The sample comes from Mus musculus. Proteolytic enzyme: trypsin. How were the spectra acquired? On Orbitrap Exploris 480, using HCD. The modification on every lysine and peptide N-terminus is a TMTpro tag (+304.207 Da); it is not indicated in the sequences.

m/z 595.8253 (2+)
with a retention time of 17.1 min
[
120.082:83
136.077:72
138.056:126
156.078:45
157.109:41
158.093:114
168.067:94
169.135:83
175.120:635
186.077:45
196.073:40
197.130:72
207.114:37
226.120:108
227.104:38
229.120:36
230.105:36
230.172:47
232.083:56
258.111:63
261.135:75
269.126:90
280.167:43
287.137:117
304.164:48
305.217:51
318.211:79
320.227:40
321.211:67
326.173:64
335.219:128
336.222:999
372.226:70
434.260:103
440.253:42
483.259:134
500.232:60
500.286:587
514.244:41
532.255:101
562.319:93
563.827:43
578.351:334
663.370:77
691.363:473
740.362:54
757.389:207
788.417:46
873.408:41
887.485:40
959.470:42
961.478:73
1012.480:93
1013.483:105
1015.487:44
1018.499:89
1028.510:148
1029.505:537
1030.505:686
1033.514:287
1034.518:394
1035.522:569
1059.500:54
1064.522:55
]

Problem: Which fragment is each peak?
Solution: 175.120 y1+ +R, 304.164 y2+ +E, 500.286 y4+ +PV, 757.389 y6+ +QE, 434.260 b1+ +E, 562.319 b2+ +Q, 691.363 b3+ +E, 788.417 b4+ +P, 887.485 b5+ +V, 157.109 y1-H2O+, 158.093 y1-NH3+, 287.137 y2-NH3+, 483.259 y4-NH3+, 740.362 y6-NH3+, 663.370 a3+, 326.173 EPV internal, 305.217 whole tag

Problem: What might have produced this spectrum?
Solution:
1) EQEPVER | 0.99

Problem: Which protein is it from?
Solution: Death-inducer obliterator 1 (Dido1, Q8C9B9), residues 170 to 176.

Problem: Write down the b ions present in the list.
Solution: b1, b2, b3, b4 and b5.

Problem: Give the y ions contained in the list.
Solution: y1, y2, y4 and y6.

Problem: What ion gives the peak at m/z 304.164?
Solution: You are looking at y2+ at m/z 304.164, which corresponds to the last 2 residues (ER), charge 1+.